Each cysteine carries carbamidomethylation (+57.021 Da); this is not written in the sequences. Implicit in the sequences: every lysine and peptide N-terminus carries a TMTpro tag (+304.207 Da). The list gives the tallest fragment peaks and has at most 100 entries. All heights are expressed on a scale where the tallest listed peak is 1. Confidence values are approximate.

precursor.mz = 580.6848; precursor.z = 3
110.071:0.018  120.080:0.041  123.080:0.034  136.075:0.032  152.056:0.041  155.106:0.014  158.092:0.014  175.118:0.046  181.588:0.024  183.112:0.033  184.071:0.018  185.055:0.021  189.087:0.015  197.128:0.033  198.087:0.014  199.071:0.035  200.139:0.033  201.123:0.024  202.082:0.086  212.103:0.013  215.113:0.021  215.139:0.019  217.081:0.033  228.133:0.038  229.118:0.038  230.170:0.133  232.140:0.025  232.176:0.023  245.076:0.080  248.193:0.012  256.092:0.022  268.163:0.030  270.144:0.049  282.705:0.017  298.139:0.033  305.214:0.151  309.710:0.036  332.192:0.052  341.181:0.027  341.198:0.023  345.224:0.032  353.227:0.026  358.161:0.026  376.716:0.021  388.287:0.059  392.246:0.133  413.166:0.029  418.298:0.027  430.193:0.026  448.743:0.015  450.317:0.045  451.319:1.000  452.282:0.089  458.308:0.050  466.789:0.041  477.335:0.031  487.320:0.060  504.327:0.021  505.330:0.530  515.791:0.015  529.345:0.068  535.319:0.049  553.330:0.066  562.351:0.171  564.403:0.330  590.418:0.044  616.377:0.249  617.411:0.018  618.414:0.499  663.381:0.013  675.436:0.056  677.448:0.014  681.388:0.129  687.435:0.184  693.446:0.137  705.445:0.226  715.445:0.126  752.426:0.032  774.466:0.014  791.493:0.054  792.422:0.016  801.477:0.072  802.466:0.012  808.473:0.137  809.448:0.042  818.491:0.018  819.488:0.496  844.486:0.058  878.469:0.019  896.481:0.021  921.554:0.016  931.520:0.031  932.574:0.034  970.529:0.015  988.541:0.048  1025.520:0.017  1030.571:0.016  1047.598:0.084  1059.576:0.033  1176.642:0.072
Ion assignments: 451.319: y1, 564.403: y2, 282.705: y2++, 693.446: y3, 808.473: y4, 921.554: y5, 392.246: b1, 505.330: b2, 618.414: b3, 705.445: b4, 819.488: b5, 932.574: b6, 1047.598: b7, 1176.642: b8, 675.436: y3-H2O, 487.320: b2-H2O, 687.435: b4-H2O, 801.477: b5-H2O, 802.466: b5-NH3, 1030.571: b7-NH3, 477.335: a2, 590.418: a3, 677.448: a4, 791.493: a5, 183.112: int. LS-H2O, 184.071: int. SN-H2O, 200.139: int. NL-CO, 201.123: int. LS, 202.082: int. SN, 217.081: int. DE-CO, 228.133: int. NL, 229.118: int. LD, 245.076: int. DE, 358.161: int. LDE, 430.193: int. SNLD, 305.214: cleaved tag
Match: SLLSNLDEIK
Confidence: 99%
Could also be: -
Mods: only the fixed ones; Formula: C65[13C]14H136N14[15N]4O24; Calculated mass: 1739.0326 Da; Intensity explained: 65%; From protein: Programmed cell death 6-interacting protein (Pdcd6ip, Q9WU78); Organism: Mus musculus; Residues whose order the peaks leave open: none

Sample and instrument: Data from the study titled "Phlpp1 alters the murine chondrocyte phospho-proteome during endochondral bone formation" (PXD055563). Derived from Mus musculus. Cleavage enzyme: trypsin. Instrument: Orbitrap Fusion Lumos.